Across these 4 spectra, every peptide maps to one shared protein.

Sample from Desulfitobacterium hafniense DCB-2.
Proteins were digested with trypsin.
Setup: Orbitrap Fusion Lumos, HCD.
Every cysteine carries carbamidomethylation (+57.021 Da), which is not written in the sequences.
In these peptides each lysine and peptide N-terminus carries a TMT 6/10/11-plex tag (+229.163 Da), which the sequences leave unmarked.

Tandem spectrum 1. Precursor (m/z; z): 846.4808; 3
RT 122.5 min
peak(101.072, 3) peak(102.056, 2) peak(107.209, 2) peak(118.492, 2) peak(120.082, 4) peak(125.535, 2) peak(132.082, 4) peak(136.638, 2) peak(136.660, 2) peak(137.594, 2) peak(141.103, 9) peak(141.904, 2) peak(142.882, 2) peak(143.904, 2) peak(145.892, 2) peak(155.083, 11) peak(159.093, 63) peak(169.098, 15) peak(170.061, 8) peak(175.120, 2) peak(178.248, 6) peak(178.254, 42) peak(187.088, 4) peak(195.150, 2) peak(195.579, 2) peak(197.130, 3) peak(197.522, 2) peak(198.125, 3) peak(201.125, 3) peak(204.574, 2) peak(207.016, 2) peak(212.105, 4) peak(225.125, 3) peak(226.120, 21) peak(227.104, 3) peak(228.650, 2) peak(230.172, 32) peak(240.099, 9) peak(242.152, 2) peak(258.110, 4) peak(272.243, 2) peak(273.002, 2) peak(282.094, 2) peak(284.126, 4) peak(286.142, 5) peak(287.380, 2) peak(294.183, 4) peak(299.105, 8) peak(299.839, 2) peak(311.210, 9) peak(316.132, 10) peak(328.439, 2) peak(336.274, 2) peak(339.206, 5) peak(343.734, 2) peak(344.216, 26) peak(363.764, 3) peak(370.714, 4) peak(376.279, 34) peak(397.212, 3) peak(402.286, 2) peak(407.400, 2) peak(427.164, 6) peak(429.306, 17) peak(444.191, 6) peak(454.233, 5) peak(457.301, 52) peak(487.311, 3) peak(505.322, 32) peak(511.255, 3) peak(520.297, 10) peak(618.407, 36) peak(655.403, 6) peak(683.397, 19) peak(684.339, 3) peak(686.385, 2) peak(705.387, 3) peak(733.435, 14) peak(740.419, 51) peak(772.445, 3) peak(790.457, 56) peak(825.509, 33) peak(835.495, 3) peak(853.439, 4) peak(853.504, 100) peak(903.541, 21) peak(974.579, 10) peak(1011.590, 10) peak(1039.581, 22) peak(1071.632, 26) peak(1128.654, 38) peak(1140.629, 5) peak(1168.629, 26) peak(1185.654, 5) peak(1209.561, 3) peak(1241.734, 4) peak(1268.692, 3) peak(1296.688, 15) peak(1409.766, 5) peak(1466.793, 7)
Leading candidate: NLPEGLWEQIGPALGDIEK
Reliability: firm, 99%
Alternatives: none
Assignments: 101.07 [Imm-Q], 102.06 [Imm-E], 141.10 [int. PA-CO], 155.08 [int. GP], 159.09 [Imm-W], 169.10 [int. PA], 226.12 [int. GPA], 227.10 [int. PE], 230.17 [intact tag], 240.10 [int. EQ-H2O], 242.15 [int. QI], 258.11 [int. EQ], 284.13 [int. PEG], 286.14 [int. LGD], 316.13 [int. WE], 339.21 [int. IGPA], 344.22 [b(1)], 376.28 [y(1)], 397.21 [int. LPEG], 429.31 [a(2)], 444.19 [int. WEQ], 454.23 [int. PALGD], 457.30 [b(2)], 487.31 [y(2)-H2O], 505.32 [y(2)], 618.41 [y(3)], 655.40 [a(4)], 683.40 [b(4)], 733.44 [y(4)], 740.42 [b(5)], 772.45 [y(5)-H2O], 790.46 [y(5)], 825.51 [a(6)], 835.50 [b(6)-H2O], 853.50 [b(6)], 903.54 [y(6)], 974.58 [y(7)], 1011.59 [a(7)], 1039.58 [b(7)], 1071.63 [y(8)], 1128.65 [y(9)], 1140.63 [a(8)], 1168.63 [b(8)], 1241.73 [y(10)], 1268.69 [a(9)], 1296.69 [b(9)], 1409.77 [b(10)], 1466.79 [b(11)]

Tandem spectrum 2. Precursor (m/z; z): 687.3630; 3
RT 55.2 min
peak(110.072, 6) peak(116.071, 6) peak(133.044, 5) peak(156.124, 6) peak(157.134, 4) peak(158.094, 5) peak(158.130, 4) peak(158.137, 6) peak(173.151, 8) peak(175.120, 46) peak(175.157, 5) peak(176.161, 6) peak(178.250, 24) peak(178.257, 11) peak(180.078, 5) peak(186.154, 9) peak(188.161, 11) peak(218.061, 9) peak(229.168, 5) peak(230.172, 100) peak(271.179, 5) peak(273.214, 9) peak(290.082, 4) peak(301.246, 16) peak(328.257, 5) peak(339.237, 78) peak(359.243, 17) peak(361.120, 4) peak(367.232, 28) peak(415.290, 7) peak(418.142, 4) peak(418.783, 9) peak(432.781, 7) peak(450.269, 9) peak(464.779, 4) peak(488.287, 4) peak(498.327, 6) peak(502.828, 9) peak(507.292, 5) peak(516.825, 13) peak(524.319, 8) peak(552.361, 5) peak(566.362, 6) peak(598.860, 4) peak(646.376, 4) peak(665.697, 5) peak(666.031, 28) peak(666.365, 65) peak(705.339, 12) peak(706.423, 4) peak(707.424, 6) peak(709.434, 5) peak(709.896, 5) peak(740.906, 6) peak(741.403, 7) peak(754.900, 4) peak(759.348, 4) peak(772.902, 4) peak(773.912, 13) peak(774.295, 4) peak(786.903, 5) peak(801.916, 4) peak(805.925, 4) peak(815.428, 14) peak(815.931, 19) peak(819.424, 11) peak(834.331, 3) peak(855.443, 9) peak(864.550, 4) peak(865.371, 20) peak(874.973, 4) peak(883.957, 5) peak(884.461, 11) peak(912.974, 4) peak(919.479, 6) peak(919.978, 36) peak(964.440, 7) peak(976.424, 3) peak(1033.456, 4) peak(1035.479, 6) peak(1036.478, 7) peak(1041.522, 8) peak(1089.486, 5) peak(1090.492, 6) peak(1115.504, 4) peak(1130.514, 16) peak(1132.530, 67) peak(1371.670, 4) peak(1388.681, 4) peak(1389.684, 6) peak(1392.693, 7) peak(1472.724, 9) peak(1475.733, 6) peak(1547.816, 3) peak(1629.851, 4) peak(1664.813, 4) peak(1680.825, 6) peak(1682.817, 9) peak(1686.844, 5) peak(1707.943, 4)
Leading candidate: HM[+15.9949]GKPAVCGCEALR
Reliability: firm, 99%
Alternatives: none
Assignments: 110.07 [Imm-H], 133.04 [Imm-C(cam)], 158.09 [y(1)-NH3], 175.12 [y(1)], 230.17 [intact tag], 271.18 [y(2)-NH3], 339.24 [a(1)], 359.24 [y(3)], 361.12 [int. CEA], 367.23 [b(1)], 418.14 [int. GCEA], 450.27 [b(2)-CH4SO], 464.78 [b(4)²⁺], 488.29 [y(4)], 507.29 [b(3)-CH4SO], 666.03 [p-CH4SO³⁺], 666.37 [p-CH4SO³⁺ iso1], 705.34 [y(6)], 773.91 [y(12)²⁺], 786.90 [b(10)²⁺], 864.55 [b(4)-CH4SO], 865.37 [y(7)], 964.44 [y(8)], 1035.48 [y(9)], 1036.48 [y(9) iso1], 1115.50 [y(10)-NH3], 1132.53 [y(10)], 1629.85 [y(13)-CH4SO]

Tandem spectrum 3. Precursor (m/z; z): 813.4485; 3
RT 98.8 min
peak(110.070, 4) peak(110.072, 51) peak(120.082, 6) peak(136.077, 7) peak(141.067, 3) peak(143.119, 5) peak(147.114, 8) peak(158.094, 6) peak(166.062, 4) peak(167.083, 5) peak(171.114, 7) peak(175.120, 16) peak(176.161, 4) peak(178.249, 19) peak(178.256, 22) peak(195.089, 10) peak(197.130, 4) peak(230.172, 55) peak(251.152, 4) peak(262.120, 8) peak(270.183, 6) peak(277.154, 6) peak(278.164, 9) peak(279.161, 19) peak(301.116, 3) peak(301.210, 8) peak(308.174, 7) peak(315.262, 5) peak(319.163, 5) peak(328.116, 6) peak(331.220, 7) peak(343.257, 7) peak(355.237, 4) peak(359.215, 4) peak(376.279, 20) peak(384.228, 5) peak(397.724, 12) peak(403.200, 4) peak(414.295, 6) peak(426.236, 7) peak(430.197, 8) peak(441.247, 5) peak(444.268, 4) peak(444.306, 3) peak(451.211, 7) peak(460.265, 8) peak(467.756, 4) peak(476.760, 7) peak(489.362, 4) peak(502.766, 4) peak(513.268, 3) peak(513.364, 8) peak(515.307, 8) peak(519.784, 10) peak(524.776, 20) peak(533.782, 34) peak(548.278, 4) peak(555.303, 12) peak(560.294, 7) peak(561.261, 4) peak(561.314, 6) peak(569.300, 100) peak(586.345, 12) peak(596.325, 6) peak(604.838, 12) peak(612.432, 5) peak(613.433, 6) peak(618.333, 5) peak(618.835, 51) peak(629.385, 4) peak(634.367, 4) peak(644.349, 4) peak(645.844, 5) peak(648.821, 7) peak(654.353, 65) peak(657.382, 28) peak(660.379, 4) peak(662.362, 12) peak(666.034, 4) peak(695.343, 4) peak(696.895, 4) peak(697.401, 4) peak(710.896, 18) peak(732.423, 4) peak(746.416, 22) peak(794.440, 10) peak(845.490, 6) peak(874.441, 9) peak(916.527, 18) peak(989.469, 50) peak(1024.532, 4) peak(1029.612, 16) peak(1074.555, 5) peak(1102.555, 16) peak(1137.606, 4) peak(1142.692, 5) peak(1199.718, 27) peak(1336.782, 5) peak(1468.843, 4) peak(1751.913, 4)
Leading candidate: TETTPDDIHGILAAQGILTSR
Reliability: firm, 99%
Alternatives: none
Assignments: 110.07 [Imm-H], 158.09 [y(1)-NH3], 175.12 [y(1)], 230.17 [intact tag], 308.17 [int. IHG], 328.12 [int. PDD], 331.22 [b(1)], 355.24 [int. GILA], 384.23 [int. LAAQ], 460.27 [b(2)], 515.31 [y(10)²⁺], 561.31 [b(3)], 634.37 [a(4)], 644.35 [b(4)-H2O], 648.82 [b(10)²⁺], 660.38 [y(13)-NH3²⁺], 662.36 [b(4)], 845.49 [y(8)], 874.44 [b(6)], 916.53 [y(9)], 989.47 [b(7)], 1029.61 [y(10)], 1074.56 [a(8)], 1102.56 [b(8)], 1142.69 [y(11)], 1199.72 [y(12)], 1336.78 [y(13)]

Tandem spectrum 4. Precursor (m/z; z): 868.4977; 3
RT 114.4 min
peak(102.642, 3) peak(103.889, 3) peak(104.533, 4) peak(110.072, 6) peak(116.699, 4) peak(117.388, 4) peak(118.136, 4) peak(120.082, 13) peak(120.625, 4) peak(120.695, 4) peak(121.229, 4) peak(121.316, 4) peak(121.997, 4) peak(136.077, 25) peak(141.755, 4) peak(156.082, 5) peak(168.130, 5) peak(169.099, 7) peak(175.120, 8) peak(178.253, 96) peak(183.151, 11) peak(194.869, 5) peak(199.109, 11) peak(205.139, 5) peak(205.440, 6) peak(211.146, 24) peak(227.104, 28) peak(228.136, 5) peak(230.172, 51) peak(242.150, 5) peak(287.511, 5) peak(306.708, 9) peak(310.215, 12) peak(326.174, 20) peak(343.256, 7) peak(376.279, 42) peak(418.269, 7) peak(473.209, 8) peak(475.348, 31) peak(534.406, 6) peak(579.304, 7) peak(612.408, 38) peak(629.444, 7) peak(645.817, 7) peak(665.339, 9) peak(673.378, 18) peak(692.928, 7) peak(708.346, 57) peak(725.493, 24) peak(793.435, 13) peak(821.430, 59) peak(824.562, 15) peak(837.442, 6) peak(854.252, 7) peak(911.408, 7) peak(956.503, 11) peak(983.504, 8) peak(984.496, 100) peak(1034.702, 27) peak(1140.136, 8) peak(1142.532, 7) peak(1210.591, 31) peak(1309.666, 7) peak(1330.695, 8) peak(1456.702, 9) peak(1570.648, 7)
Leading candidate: EGYEIYPEVM[+15.9949]IPLVIHVK
Reliability: firm, 99%
Alternatives: none
Assignments: 110.07 [Imm-H], 136.08 [Imm-Y], 183.15 [int. IP-CO], 199.11 [int. PE-CO], 211.15 [int. IP], 227.10 [int. PE], 230.17 [intact tag], 306.71 [y(3)²⁺], 310.22 [int. PLV], 326.17 [int. PEV], 376.28 [y(1)], 473.21 [int. PEVM[+15.9949]], 475.35 [y(2)], 579.30 [b(3)], 612.41 [y(3)], 708.35 [b(4)], 725.49 [y(4)], 793.44 [a(5)], 821.43 [b(5)], 824.56 [y(5)], 956.50 [a(6)], 984.50 [b(6)], 1034.70 [y(7)], 1210.59 [b(8)], 1309.67 [b(9)], 1456.70 [b(10)]

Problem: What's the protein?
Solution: Pyruvate, phosphate dikinase (Dhaf_4251, B8FUI7).

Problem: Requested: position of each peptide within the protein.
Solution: NLPEGLWEQIGPALGDIEK (57-75), TETTPDDIHGILAAQGILTSR (427-447), HMGKPAVCGCEALR (460-473), EGYEIYPEVMIPLVIHVK (700-717).

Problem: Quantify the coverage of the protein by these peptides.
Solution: 72 of its 882 residues (8%).